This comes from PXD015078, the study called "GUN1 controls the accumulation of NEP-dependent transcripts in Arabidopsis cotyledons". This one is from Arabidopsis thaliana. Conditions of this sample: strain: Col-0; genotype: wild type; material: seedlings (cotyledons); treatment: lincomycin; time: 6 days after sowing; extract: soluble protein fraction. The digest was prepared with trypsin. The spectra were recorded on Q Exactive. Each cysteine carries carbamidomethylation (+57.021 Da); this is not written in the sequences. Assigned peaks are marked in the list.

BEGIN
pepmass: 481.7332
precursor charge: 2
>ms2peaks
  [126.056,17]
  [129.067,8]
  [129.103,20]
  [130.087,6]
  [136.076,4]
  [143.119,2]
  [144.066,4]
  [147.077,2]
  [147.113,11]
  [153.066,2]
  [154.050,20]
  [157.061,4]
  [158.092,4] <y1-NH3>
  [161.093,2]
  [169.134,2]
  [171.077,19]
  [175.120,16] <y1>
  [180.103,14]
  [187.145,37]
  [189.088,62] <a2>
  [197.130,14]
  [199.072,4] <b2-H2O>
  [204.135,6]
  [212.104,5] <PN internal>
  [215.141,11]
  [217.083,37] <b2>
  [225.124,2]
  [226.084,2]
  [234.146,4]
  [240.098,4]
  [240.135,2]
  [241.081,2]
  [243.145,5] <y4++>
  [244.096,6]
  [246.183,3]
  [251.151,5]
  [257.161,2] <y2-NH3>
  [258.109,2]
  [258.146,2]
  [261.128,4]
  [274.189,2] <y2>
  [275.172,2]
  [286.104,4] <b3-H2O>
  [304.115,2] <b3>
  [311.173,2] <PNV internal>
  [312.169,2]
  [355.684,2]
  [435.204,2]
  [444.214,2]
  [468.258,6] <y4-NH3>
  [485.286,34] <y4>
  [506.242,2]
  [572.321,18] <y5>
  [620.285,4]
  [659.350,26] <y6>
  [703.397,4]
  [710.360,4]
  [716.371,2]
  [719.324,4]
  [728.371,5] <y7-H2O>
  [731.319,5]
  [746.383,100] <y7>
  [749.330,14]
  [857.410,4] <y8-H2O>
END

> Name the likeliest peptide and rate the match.
SESSSPNVR
Probability correct: 99%

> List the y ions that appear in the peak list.
y1, y2, y4, y5, y6 and y7.